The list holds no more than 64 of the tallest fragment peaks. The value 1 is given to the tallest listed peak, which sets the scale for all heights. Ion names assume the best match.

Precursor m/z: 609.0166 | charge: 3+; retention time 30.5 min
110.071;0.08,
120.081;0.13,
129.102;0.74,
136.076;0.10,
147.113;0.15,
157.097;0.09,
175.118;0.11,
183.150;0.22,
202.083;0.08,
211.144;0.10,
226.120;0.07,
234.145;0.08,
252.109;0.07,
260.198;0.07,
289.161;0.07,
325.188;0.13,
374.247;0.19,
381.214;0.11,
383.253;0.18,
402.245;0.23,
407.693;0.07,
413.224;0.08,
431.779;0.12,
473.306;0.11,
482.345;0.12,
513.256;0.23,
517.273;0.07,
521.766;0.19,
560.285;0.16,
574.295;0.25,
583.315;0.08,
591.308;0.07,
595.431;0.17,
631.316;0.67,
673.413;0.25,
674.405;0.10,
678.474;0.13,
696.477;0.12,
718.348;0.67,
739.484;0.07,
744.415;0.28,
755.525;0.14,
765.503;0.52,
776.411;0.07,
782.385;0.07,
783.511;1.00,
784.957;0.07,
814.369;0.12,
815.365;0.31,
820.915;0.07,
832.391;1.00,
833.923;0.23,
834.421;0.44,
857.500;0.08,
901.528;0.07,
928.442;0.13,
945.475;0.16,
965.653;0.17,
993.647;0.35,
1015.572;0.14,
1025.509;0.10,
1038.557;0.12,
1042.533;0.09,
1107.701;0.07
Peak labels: 175.118: y(1); 183.150: PL-CO internal; 202.083: NS internal; 211.144: PL internal; 289.161: y(2); 325.188: PLN internal; 383.253: b(7)-H2O^2; 402.245: y(3); 407.693: y(8)-H2O^2; 431.779: b(8)-H2O^2; 482.345: b(4); 513.256: y(10)-NH3^2; 517.273: y(4); 521.766: y(10)^2; 574.295: y(5); 595.431: b(5); 631.316: y(6); 696.477: b(6); 718.348: y(7); 765.503: b(7)-H2O; 783.511: b(7); 815.365: y(8)-NH3; 832.391: y(8); 928.442: y(9)-NH3; 945.475: y(9); 965.653: a(9); 993.647: b(9); 1025.509: y(10)-NH3; 1042.533: y(10)
First choice: IRLVLTSPLNSGGDINR (prob. 0.99)
Molecular formula: C78H137N25O25; Theoretical neutral mass: 1824.0217 Da; Precursor error: +3.4 ppm; Matched intensity: 61%; Backbone bonds with an ion: 13 of 16; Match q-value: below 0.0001; From protein: 4-hydroxyphenylpyruvate dioxygenase (Celly_1077, F0REV1); Location: 75-91; Precursor neutral mass: 1824.028 Da

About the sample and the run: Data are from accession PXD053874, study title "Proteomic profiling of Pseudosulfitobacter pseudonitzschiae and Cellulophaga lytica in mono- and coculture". The study's record names Cellulophaga lytica and Pseudosulfitobacter pseudonitzschiae. Recorded for this sample: material: cells from agar colonies; medium: RMAR agar (1.2% agar). The digesting enzyme was trypsin. Mass spectrometer Orbitrap Exploris 480, fragmentation HCD.